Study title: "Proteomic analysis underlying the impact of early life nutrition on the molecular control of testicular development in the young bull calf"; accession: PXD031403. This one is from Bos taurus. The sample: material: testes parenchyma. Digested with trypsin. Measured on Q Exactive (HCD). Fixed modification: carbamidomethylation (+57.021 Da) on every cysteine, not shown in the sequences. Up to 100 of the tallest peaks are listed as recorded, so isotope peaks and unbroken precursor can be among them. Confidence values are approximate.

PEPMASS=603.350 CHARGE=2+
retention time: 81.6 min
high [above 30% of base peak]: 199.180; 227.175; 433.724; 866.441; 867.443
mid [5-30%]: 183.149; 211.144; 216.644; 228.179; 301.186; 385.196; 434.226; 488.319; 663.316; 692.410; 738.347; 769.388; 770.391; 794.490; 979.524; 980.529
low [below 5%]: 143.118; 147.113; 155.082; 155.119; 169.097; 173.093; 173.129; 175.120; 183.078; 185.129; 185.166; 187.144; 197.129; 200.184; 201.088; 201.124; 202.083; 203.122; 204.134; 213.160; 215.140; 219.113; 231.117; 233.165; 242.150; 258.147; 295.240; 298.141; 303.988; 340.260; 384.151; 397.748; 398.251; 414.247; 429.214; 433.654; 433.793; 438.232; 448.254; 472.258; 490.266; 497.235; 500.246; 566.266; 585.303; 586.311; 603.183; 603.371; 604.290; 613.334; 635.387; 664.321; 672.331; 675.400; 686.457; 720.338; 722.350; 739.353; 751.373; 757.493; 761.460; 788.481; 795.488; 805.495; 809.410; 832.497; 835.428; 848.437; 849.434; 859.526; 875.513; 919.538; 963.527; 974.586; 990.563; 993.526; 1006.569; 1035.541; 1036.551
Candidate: LIIPPSFAYGK
Est. probability: 0.99
Formula: C60H92N12O14
Calculated monoisotopic mass: 1204.6856 Da
Species: Bos taurus
Neutral mass: 1204.685 Da
Order not shown by the fragments: A8-Y9
Fragment annotation: 147.113 (y1), 183.149 (int. IP-CO), 199.180 (a2), 200.184 (a2 iso1), 204.134 (y2), 211.144 (int. IP), 219.113 (int. FA), 227.175 (b2), 228.179 (b2 iso1), 340.260 (b3), 385.196 (y7 2+), 429.214 (int. PPSF), 433.724 (y8 2+), 434.226 (y8 2+ iso1), 438.232 (y4), 490.266 (y9 2+), 585.303 (y5), 586.311 (y5 iso1), 663.316 (int. PPSFAY), 664.321 (int. PPSFAY iso1), 672.331 (y6), 751.373 (y7-H2O), 769.388 (y7), 770.391 (y7 iso1), 848.437 (y8-H2O), 849.434 (y8-H2O iso1), 866.441 (y8), 867.443 (y8 iso1), 979.524 (y9), 980.529 (y9 iso1)
Another precursor seems to contribute: EASNLGFSLLR, charge 2, m/z 603.83; its peaks: 175.120 (y1), 201.088 (b2), 488.319 (y4), 635.387 (y5), 692.410 (y6), 805.495 (y7), 919.538 (y8), 1006.569 (y9)